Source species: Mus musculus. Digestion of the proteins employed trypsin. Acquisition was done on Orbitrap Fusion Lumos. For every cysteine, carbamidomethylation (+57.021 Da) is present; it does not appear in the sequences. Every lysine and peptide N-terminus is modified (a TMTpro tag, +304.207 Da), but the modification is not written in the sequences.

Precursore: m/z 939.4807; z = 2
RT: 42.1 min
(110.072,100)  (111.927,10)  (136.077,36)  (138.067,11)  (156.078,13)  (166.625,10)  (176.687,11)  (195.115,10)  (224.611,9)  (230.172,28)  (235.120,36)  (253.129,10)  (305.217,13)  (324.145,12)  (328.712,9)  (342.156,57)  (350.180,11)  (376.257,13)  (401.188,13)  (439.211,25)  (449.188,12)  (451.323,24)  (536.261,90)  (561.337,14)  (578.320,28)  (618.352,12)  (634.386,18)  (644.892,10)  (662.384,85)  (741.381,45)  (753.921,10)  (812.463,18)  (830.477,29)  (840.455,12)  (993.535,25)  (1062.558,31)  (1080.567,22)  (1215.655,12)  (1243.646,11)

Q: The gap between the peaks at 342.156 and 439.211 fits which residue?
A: It works out to 97.055, which fits proline (P) (residue mass 97.053).

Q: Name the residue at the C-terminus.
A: Tryptophan, written W.

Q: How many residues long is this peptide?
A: 14 amino acid residues.

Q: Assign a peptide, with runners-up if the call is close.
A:
1. AQGTPAYSYVPPHW (99%)

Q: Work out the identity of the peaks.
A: Imm-H = 110.07 | Imm-Y = 136.08 | int(PP) = 195.12 | int(PH) = 235.12 | tag ion = 305.22 | y2-H2O = 324.15 | y2 = 342.16 | b1 = 376.26 | y3 = 439.21 | y4 = 536.26 | b3 = 561.34 | a4 = 634.39 | b4 = 662.38 | b6-H2O = 812.46 | b6 = 830.48 | b7 = 993.54 | b8-H2O = 1062.56 | b8 = 1080.57 | b9 = 1243.65